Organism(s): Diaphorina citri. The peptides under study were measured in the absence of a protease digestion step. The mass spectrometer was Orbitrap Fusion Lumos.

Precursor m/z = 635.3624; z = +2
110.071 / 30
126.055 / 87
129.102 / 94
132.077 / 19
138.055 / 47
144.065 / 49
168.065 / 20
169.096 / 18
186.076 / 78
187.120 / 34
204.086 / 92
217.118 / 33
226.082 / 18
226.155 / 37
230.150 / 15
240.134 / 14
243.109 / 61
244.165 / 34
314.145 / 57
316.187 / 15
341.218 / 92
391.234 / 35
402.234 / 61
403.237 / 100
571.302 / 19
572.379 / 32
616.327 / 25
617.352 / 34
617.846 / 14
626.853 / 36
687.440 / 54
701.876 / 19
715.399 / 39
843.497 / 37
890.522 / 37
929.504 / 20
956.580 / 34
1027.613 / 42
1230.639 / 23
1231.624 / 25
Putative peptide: NQALKVSTSPPK
Assignment confidence: near certain, 99%
Close rivals: none close
Chemical formula: C55H96N16O18 | Calculated monoisotopic mass: 1268.7089 Da | Precursor error: +1.1 ppm | Cleavages seen: 7 of 11 | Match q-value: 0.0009 | Protein match: Death-associated protein 1 (LOC103518836, A0A1S3DJB6) | Location: 41-52 | Protein's organism: Diaphorina citri | Residues the ladder does not order: N1-Q2, S7-S9, P11-K12
Matched peaks:
y2 244.165
y3 341.218
y6 616.327
y7 715.399
y8 843.497
y9 956.580
y10 1027.613
b2 243.109
b3 314.145
b9 929.504
y1-H2O 129.102
y2-H2O 226.155
b2-NH3 226.082
parent-NH3^2 626.853